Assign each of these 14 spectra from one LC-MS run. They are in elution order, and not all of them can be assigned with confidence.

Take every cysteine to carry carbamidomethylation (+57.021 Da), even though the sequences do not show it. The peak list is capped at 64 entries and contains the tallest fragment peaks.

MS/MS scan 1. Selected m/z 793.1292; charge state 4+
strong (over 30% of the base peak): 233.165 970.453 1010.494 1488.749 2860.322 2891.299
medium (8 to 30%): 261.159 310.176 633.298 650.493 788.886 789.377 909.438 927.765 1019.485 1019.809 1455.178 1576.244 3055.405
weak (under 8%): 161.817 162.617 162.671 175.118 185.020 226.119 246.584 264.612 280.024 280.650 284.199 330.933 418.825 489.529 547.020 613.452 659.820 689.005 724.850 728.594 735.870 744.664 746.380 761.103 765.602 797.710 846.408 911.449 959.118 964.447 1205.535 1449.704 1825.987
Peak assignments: int(PQ) = 226.119; a2 = 233.165; b2 = 261.159; y2 = 310.176; b5 = 633.298; y12^2+ = 724.850; y6 = 746.380; prec-NH3^4+ = 788.886; y14^2+ = 846.408; y7 = 909.438; y24^3+ = 970.453; y8 = 1010.494; y25^3+ = 1019.485; y24^2+ = 1455.178; b24 = 2860.322; y24-H2O = 2891.299
Peptide matches:
1. LFENEKESEDKEDKPQNVTYLGHEYK - good
Protein match: LOW QUALITY PROTEIN: microtubule-associated protein 1A-like (LOC113106275, A0A6P6PRR7)

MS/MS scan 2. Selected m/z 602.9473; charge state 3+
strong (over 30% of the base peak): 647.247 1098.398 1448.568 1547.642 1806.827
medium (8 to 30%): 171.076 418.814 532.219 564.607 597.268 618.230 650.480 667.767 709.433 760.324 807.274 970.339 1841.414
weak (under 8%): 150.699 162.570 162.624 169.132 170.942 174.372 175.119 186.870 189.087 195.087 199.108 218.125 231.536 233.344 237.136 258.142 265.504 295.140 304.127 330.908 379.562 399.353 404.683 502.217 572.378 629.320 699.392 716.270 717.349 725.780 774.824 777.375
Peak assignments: int(HV) = 237.136; b4 = 532.219; y13^3+ = 564.607; y5 = 572.378; prec-NH3^3+ = 597.268; b9^2+ = 618.230; b5 = 647.247; b10^2+ = 667.767; y6 = 709.433; b11-NH3^2+ = 716.270; b6 = 807.274; b7 = 970.339; b8 = 1098.398; b11 = 1448.568; b12 = 1547.642; prec = 1806.827
Peptide matches:
1. DRMEDCYQHVNVLK - firm

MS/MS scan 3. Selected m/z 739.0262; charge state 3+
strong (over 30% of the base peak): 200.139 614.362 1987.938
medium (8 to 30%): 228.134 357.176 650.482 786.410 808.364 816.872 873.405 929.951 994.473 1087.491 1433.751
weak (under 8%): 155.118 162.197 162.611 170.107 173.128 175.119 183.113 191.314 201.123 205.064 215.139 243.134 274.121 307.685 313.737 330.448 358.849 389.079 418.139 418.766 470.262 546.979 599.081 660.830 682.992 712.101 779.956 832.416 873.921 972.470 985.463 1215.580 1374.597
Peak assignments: y1 = 175.119; a2 = 200.139; int(TL) = 215.139; b2 = 228.134; int(IE) = 243.134; int(IC) = 274.121; y5^2+ = 307.685; b3 = 357.176; int(CQE) = 418.139; b4 = 470.262; y5 = 614.362; y7 = 786.410; y14^2+ = 816.872; y15^2+ = 873.405; y16^2+ = 929.951; y9 = 972.470; y17-H2O^2+ = 985.463; y17^2+ = 994.473; y10 = 1087.491; y17 = 1987.938
Peptide matches:
1. NIELICQEKDGEGDPTLQR - firm
Protein match: Microtubule-associated protein RP/EB family member 1 (LOC113073342, A0A6P6MZD7)

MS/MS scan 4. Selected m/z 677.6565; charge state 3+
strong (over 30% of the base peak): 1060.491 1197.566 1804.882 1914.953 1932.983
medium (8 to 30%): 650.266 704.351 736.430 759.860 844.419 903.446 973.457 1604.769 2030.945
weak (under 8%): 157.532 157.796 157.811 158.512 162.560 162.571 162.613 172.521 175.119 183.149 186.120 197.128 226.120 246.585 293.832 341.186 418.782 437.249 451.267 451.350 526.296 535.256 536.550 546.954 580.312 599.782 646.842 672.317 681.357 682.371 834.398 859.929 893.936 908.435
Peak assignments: y1 = 175.119; int(QP) = 226.120; y5^2+ = 341.186; b8-H3PO4^2+ = 437.249; y3 = 451.267; b5-H3PO4 = 526.296; y4 = 580.312; y5 = 681.357; y11^2+ = 704.351; b7-H3PO4 = 736.430; y12-NH3^2+ = 759.860; b7 = 834.398; y6 = 844.419; y14^2+ = 908.435; y7 = 973.457; y8 = 1060.491; y9 = 1197.566; y13-H3PO4 = 1604.769; y15-H3PO4 = 1804.882
Peptide matches:
1. KSLS[Phospho]QPLHSEYTELYR - fair
2. KS[Phospho]LSQPLHSEYTELYR - speculative
The doubt is over which residue is modified.

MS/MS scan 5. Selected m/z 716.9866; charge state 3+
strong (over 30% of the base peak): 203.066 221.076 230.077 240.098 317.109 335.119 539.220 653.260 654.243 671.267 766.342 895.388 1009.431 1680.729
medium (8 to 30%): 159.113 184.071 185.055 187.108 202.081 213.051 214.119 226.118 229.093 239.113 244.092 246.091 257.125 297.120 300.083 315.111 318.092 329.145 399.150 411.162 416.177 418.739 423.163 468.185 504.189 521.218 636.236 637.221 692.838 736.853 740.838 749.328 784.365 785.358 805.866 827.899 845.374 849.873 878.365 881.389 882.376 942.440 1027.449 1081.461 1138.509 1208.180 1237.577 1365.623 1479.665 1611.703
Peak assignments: int(SV-CO) = 159.113; int(SV) = 187.108; int(ND-CO) = 202.081; y2-H2O = 203.066; int(VN) = 214.119; y2 = 221.076; int(GGN) = 229.093; int(ND) = 230.077; b2-H2O = 239.113; b2-NH3 = 240.098; int(EN) = 244.092; int(NM) = 246.091; b2 = 257.125; b3-NH3 = 297.120; y3-H2O = 317.109; y3-NH3 = 318.092; int(VND) = 329.145; y3 = 335.119; y4-H2O = 416.177; b5-NH3 = 468.185; y5-NH3 = 504.189; y5 = 521.218; b6-NH3 = 539.220; b7-H2O = 653.260; b7-NH3 = 654.243; b7 = 671.267; b14-NH3^2+ = 740.838; b8-H2O = 766.342; b8 = 784.365; b15-H2O^2+ = 805.866; b16-NH3^2+ = 849.873; y16-NH3^2+ = 881.389; b9-H2O = 895.388; b10-H2O = 1009.431; b10 = 1027.449; b11-NH3 = 1138.509; b12-NH3 = 1237.577; b13-H2O = 1365.623; b14-H2O = 1479.665; b15-NH3 = 1611.703
Peptide matches:
1. QQGGNADLENKVENMSVNDS - good

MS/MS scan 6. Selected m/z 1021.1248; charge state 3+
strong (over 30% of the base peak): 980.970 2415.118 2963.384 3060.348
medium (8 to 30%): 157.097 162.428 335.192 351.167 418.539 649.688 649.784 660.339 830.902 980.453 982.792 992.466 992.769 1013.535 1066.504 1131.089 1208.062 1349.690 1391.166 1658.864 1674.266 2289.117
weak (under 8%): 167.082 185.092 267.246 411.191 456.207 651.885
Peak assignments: a2 = 157.097; b2-H2O = 167.082; b2 = 185.092; y3 = 335.192; b4-H3PO4 = 351.167; int(PADTA) = 456.207; y12^2+ = 660.339; y15^2+ = 830.902; y18^2+ = 980.453; y20^2+ = 1066.504; y23^2+ = 1208.062; y23 = 2415.118
Peptide matches:
1. SPPS[Phospho]PTPADTAPAMPEDNRPSSWASVTSK - fair
2. S[Phospho]PPSPTPADTAPAMPEDNRPSSWASVTSK - speculative
The doubt is over which residue is modified.
Protein match: Ras GTPase-activating protein-binding protein 1-like (LOC113057821, A0A6P6L9A7)

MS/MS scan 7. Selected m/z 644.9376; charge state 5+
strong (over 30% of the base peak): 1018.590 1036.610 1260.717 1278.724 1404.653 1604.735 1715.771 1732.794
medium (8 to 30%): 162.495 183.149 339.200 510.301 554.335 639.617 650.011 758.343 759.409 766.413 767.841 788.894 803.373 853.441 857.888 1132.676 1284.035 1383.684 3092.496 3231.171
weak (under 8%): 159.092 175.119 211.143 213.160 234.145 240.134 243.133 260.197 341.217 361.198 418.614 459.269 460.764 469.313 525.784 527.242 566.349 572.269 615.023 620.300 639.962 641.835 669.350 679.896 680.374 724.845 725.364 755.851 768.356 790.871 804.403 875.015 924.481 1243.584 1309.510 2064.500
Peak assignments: int(PI-CO) = 183.149; int(PI) = 211.143; int(IV) = 213.160; b2-NH3 = 240.134; int(IE) = 243.133; y2 = 260.197; int(PIQ) = 339.200; int(VAGI) = 341.217; b13^3+ = 459.269; b9-NH3^2+ = 460.764; b10-NH3^2+ = 510.301; y4 = 554.335; b11-H2O^2+ = 566.349; y14-H2O^2+ = 758.343; y6 = 766.413; y7 = 853.441; y16-H2O^2+ = 857.888; y8 = 924.481; b10 = 1036.610; b11-NH3 = 1132.676; b12-H2O = 1260.717; y13 = 1404.653; y15 = 1604.735; y16-NH3 = 1715.771; y16 = 1732.794
Peptide matches:
1. QKDKPVAGIVIEPIQAEGGDNHASPDFFIK - good

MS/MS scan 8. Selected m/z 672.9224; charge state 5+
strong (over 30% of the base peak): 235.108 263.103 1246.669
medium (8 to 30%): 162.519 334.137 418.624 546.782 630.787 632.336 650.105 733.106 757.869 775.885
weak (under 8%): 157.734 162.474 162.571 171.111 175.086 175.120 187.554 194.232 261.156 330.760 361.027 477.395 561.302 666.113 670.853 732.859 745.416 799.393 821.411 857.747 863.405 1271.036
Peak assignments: int(AV) = 171.111; a2 = 235.108; y2 = 261.156; b2 = 263.103; b3 = 334.137; y5 = 561.302; y6 = 632.336; y12^2+ = 670.853; y7 = 745.416; y14^2+ = 799.393; y22^3+ = 857.747
Peptide matches:
1. DFAVLEDHCLAHNLQEQEIESHLASNVNK - good
Protein match: RNA-binding protein 25 (LOC113064961, A0A6P6M5A8)

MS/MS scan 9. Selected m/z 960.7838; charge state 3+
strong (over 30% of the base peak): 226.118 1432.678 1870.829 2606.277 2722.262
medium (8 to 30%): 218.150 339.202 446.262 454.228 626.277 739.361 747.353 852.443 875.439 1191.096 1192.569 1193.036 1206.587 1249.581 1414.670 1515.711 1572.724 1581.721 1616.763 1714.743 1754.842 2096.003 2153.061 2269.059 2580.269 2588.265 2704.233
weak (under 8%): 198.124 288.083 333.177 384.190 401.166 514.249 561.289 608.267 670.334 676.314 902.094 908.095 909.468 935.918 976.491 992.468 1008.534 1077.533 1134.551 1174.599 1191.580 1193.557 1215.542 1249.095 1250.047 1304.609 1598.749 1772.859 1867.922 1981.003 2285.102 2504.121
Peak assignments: int(PQ-CO) = 198.124; y2 = 218.150; int(PQ) = 226.118; int(DGD) = 288.083; y3 = 333.177; int(PQI) = 339.202; b4 = 384.190; int(IDGD) = 401.166; y4 = 446.262; int(PQID) = 454.228; y5 = 561.289; int(PQIDGD) = 626.277; y6 = 676.314; y7 = 747.353; y8 = 875.439; y25^3+ = 908.095; y17^2+ = 935.918; y9 = 976.491; y18^2+ = 992.468; y10 = 1077.533; y11 = 1206.587; y23^2+ = 1249.095; y24-NH3^2+ = 1304.609; y13-H2O = 1414.670; y13 = 1432.678; y14-H3PO4 = 1515.711; y15-H3PO4 = 1616.763; y15 = 1714.743; y17-H3PO4 = 1772.859; y17 = 1870.829; y21 = 2269.059; y25-H2O = 2704.233; y25 = 2722.262
Peptide matches:
1. SAPQIDGDLIGVTT[Phospho]PEETTKADDLDAK - firm

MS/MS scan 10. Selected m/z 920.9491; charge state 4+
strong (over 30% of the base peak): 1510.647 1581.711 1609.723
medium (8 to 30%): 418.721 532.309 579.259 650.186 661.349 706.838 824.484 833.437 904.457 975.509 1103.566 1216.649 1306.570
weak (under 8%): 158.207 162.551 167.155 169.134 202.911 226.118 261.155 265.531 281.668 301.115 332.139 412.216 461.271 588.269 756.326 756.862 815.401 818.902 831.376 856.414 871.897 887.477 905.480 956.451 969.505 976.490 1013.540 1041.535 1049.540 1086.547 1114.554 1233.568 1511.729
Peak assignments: y2 = 261.155; int(PVSQ) = 412.216; y4 = 461.271; y5 = 532.309; b10-H2O^2+ = 579.259; b10^2+ = 588.269; y6 = 661.349; b13-H3PO4^2+ = 706.838; y8 = 833.437; y10 = 975.509; y11-NH3 = 1086.547; y11 = 1103.566; y12 = 1216.649; b11 = 1306.570; b13 = 1510.647; b14-H3PO4 = 1511.729; a14 = 1581.711; b14 = 1609.723
Peptide matches:
1. RIQSDVTHS[Phospho]AMFGVPVSQSTQQLQAATAEASLNK - tentative
2. RIQS[Phospho]DVTHSAMFGVPVSQSTQQLQAATAEASLNK - speculative
3. RIQSDVT[Phospho]HSAMFGVPVSQSTQQLQAATAEASLNK - speculative
The doubt is over which residue is modified.
Protein match: non-specific serine/threonine protein kinase (LOC113110274, A0A6P6Q9D8)

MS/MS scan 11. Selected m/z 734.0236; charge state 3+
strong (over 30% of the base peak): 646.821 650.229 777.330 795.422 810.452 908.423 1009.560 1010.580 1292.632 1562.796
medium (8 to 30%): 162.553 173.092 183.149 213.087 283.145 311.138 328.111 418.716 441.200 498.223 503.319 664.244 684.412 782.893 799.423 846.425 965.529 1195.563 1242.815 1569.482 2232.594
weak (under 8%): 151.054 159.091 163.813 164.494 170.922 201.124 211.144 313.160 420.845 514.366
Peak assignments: int(LP-CO) = 183.149; int(SL) = 201.124; int(LP) = 211.144; int(PD) = 213.087; b3-H3PO4 = 313.160; int(PDD) = 328.111; int(LPDD) = 441.200; int(PDDGL) = 498.223; y5 = 503.319; y12^2+ = 646.821; b6-H2O = 664.244; b7-H2O = 777.330; y7 = 795.422; b8-H3PO4 = 810.452; b8 = 908.423; y9 = 965.529; y12 = 1292.632
Peptide matches:
1. RSS[Phospho]PSSLLPDDGLYESVGIK - fair
2. RS[Phospho]SPSSLLPDDGLYESVGIK - speculative
3. RSSPS[Phospho]SLLPDDGLYESVGIK - speculative
The doubt is over which residue is modified.

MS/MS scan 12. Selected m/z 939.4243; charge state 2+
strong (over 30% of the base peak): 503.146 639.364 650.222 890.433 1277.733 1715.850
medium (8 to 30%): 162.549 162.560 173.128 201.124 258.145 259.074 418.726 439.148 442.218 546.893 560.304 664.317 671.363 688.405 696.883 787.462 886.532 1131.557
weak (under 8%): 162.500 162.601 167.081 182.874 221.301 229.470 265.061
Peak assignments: y2-NH3 = 258.145; b2-H3PO4 = 259.074; b4-H3PO4 = 503.146; y5 = 560.304; y11^2+ = 639.364; y6-NH3 = 671.363; y6 = 688.405; y12^2+ = 696.883; y7 = 787.462; y8 = 886.532; prec-H3PO4^2+ = 890.433; y11 = 1277.733
Peptide matches:
1. [Acetyl]-S[Phospho]M[Oxidation]EDPFFVVKGEVQK - firm

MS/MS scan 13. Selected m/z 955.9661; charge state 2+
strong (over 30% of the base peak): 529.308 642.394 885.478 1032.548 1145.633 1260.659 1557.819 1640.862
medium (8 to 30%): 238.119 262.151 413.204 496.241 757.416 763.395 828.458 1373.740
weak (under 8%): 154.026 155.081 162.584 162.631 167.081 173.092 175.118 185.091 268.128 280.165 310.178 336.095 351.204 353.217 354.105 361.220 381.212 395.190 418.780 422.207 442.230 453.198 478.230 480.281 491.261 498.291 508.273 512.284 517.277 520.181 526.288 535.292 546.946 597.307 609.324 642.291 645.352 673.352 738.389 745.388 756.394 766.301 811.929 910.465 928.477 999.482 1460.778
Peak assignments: b2-H2O = 155.081; int(PS-H2O) = 167.081; b2 = 173.092; y1 = 175.118; int(PS) = 185.091; y2 = 262.151; b3-H2O = 336.095; b3 = 354.105; y3 = 361.220; int(PSLD) = 413.204; y5-NH3 = 512.284; b5-H2O = 520.181; int(PSLDL) = 526.288; y5 = 529.308; y6 = 642.394; int(PSLDLF) = 673.352; y7 = 757.416; b7 = 766.301; y8 = 828.458; y9 = 885.478; b9-H3PO4 = 928.477; y10 = 1032.548; y11 = 1145.633; y12 = 1260.659; y13 = 1373.740; y14 = 1460.778; y15 = 1557.819; y16-H3PO4 = 1640.862
Peptide matches:
1. ATT[Phospho]PSLDLFGADLPAVSR - firm

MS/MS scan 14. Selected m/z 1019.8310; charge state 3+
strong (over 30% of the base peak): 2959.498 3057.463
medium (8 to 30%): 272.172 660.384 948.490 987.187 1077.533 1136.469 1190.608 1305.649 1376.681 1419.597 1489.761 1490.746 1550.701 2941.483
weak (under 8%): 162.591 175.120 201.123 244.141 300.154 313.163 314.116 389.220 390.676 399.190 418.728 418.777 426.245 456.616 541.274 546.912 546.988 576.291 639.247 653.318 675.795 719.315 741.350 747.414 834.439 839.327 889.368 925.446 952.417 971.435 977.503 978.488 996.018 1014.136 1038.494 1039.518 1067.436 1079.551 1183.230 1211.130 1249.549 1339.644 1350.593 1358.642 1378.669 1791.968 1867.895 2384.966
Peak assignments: y1 = 175.120; int(SL) = 201.123; b2 = 244.141; y2 = 272.172; int(LDA) = 300.154; b3-H3PO4 = 313.163; int(PYK) = 389.220; b4-H3PO4 = 426.245; b5-H3PO4 = 541.274; b5 = 639.247; y11^2+ = 653.318; y5 = 660.384; b12-H2O^2+ = 675.795; b13-H2O^2+ = 719.315; b7-H3PO4 = 741.350; y6 = 747.414; y7 = 834.439; b7 = 839.327; b17-H2O^2+ = 925.446; y8 = 948.490; b8 = 952.417; prec-H3PO4^3+ = 987.187; y18^2+ = 996.018; prec-NH3^3+ = 1014.136; b9 = 1067.436; y9 = 1077.533; b10-H2O = 1136.469; y10 = 1190.608; b11-H2O = 1249.549; y11 = 1305.649; b12-H2O = 1350.593; y12 = 1376.681; y13 = 1489.761; b14-H2O = 1550.701; b17 = 1867.895; prec = 3057.463
Peptide matches:
1. RSS[Phospho]LDAEIDSLTSILADLENSSPYKPR - good
2. RS[Phospho]SLDAEIDSLTSILADLENSSPYKPR - speculative
The doubt is over which residue is modified.

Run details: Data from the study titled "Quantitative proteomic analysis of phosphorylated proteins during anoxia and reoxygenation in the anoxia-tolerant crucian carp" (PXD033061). The sample analysed here came from Carassius carassius. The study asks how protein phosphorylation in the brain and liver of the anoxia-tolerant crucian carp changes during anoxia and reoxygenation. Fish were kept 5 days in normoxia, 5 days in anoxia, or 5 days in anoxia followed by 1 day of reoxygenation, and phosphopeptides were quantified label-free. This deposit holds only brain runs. Experimental condition: material: brain; extract: phosphopeptides (TiO2 enrichment). Proteins were subjected to digestion with trypsin. These spectra were measured on Q Exactive.